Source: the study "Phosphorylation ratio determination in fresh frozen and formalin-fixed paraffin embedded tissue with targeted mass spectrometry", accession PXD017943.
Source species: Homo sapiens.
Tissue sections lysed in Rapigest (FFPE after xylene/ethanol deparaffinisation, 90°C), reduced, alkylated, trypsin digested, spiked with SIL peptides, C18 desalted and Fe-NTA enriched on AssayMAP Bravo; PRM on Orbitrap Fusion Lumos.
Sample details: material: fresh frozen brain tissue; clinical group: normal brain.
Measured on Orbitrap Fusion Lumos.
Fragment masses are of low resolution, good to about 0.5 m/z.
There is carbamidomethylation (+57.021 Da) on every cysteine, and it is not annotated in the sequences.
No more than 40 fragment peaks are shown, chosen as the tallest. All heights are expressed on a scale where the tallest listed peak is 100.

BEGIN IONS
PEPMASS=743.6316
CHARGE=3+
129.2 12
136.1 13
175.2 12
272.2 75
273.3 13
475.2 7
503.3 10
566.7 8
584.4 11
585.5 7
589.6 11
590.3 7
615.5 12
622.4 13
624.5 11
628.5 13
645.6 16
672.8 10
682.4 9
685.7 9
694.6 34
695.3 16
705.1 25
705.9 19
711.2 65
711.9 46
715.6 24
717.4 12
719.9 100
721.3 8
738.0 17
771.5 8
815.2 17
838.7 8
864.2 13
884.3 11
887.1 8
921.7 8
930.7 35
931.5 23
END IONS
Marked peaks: 136.1 (imm Y) | 175.2 (y1) | 272.2 (y2) | 475.2 (a4) | 503.3 (b4) | 584.4 (y5-H3PO4) | 590.3 (b5) | 615.5 (b11-H2O^2) | 624.5 (b11^2) | 628.5 (y10^2) | 682.4 (y5) | 685.7 (b17^3) | 711.2 (precursor-H3PO4^3) | 721.3 (y6-H3PO4) | 738.0 (precursor-H2O^3) | 771.5 (y13-H3PO4^2) | 815.2 (y14-H3PO4^2) | 838.7 (b14^2) | 864.2 (y14^2) | 884.3 (y7-H3PO4) | 887.1 (b15-H2O^2 or b7) | 930.7 (b16-H3PO4^2)
Top candidate: DSYHSCHSSVSYHKDS[Phospho]PR - almost certain, 98%
Modified residues: phosphorylation on S16 | Molecular formula: C89H130N29O35PS | Monoisotopic mass: 2227.8742 Da | Explained intensity: 49% | Species: Homo sapiens | Neutral mass: 2227.873 Da